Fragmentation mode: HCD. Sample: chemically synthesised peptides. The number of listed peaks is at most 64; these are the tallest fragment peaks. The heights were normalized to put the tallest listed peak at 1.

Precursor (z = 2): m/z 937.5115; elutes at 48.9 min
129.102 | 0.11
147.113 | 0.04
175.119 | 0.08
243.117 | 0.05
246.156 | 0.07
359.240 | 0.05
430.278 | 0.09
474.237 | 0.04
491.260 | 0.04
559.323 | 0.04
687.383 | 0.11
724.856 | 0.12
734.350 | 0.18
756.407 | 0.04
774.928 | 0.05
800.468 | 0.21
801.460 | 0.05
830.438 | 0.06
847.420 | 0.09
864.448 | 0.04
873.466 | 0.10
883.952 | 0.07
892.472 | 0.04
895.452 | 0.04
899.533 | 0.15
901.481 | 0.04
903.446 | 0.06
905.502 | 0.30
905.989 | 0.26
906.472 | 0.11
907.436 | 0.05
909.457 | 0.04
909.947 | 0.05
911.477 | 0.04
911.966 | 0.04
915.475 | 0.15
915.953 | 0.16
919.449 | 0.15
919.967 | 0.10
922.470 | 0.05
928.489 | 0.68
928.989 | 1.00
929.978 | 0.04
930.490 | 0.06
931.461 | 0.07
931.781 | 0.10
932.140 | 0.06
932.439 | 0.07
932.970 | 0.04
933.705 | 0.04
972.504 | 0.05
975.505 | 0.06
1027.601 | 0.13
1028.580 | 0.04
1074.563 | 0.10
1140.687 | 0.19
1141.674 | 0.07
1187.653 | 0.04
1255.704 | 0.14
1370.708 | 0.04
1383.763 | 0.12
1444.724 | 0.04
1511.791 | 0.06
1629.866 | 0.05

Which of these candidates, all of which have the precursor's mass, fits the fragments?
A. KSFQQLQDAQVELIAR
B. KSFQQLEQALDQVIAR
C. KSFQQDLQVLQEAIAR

KSFQQDLQVLQEAIAR, labeled C. How many b and y ions does each candidate match? 11 for A, 9 for B and 22 for C.

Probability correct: 0.99
Fragment matches:
  175.119 y1
  246.156 y2
  359.240 y3
  430.278 y4
  559.323 y5
  687.383 y6
  800.468 y7
  899.533 y8
  1027.601 y9
  1140.687 y10
  1255.704 y11
  1383.763 y12
  1511.791 y13
  756.407 y13++
  873.466 y15++
  491.260 b4
  734.350 b6
  847.420 b7
  975.505 b8
  1074.563 b9
  1187.653 b10
  1444.724 b12
  864.448 y15-H2O++
  474.237 b4-NH3
  928.489 parent-H2O++
  928.989 parent-NH3++